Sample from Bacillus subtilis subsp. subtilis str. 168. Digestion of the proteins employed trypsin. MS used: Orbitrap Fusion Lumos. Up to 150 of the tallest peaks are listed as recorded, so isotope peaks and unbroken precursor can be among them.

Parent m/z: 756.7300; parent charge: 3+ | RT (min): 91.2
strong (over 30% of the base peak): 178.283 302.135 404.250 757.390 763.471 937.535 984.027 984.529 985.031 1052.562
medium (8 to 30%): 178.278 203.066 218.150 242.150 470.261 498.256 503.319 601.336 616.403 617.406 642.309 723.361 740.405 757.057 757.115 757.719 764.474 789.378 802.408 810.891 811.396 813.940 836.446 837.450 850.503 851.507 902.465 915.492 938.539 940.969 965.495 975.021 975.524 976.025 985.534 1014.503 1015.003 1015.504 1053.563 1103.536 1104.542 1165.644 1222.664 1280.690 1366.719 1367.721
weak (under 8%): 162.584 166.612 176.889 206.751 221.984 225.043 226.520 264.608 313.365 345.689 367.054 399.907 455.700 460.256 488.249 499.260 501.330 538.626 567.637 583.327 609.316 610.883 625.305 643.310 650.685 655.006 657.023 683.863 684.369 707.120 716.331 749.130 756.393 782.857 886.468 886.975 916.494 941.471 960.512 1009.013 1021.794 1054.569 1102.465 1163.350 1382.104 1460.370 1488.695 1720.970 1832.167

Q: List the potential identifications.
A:
1. SDVPVGSFLSGGIDSSFIVSVAK: confident, 99%

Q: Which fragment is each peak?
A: 984.529 y20(2+) 13C; 984.027 y20(2+); 1052.562 y10; 985.031 y20(2+) 13C2; 302.135 b3; 937.535 y9; 763.471 y7; 404.250 y4; 616.403 y6; 813.940 y16(2+); 850.503 y8; 1053.563 y10 13C; 498.256 b5; 642.309 b7; 203.066 b2; 218.150 y2; 503.319 y5; 1103.536 b12; 975.524 y20-H2O(2+) 13C; 764.474 y7 13C; 938.539 y9 13C; 985.534 y20(2+) 13C3; 851.507 y8 13C; 975.021 y20-H2O(2+); 789.378 b8; 1367.721 y14 13C; 1165.644 y11; 601.336 internal PVGSFL; 617.406 y6 13C; 470.261 a5; 1104.542 b12 13C; 1366.719 y14; 902.465 b9; 740.405 y15(2+); 976.025 y20-H2O(2+) 13C2; 1222.664 y12; 684.369 y14(2+) 13C; 488.249 internal PVGSF; 1054.569 y10 13C2; 583.327 y11(2+); 643.310 b7 13C; 683.863 y14(2+); 499.260 b5 13C

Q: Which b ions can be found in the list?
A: b2, b3, b5, b7, b8, b9 and b12.

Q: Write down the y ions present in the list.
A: y2, y4, y5, y6, y7, y8, y9, y10, y11, y12, y14, y15, y16 and y20.

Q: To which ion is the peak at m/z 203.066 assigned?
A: The identity of the m/z 203.066 peak is b2: the first 2 residues (SD), charge 1+.

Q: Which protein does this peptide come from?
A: Asparagine synthetase [glutamine-hydrolyzing] 1 (asnB, P54420), residues 255 to 277.